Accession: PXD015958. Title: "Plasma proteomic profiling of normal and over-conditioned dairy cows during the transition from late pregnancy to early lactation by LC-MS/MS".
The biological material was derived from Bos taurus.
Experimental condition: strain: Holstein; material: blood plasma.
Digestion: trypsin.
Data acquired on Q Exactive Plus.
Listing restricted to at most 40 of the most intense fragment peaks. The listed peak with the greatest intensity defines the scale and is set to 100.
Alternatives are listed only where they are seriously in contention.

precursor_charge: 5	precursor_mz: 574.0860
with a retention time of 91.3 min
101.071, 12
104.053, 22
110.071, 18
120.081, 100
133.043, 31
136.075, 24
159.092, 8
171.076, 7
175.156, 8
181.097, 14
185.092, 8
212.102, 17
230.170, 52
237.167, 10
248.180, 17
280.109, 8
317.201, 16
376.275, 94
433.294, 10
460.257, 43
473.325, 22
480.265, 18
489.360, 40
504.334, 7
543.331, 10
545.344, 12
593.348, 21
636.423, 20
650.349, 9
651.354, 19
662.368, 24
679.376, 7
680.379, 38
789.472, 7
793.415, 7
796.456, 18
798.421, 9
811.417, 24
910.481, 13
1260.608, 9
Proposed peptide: (tmt)-SYLSMVGSC(cam)C(cam)TSPNPTVC(cam)FLK(tmt) [very high]
PTMs: a TMT 6/10/11-plex tag on the N-terminus, carbamidomethylation on C9, carbamidomethylation on C10, carbamidomethylation on C18 and a TMT 6/10/11-plex tag on K21 | Formula: C118[13C]8H202N28[15N]2O37S4 | Calculated monoisotopic mass: 2865.3939 Da | Bond coverage: 10 of 20 | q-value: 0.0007 | Residues whose order the peaks leave open: G7-V17
Annotated peaks: immonium M (104.05); immonium F (120.08); immonium C(cam) (133.04); immonium Y (136.08); int SP (185.09); int PN (212.10); cleaved tag (230.17); b1 (317.20); y1 (376.28); b2 (480.27); y2 (489.36); b3 (593.35); y3 (636.42); b4-H2O (662.37); b4 (680.38); b5-H2O (793.42); y4 (796.46); b5 (811.42); b6 (910.48)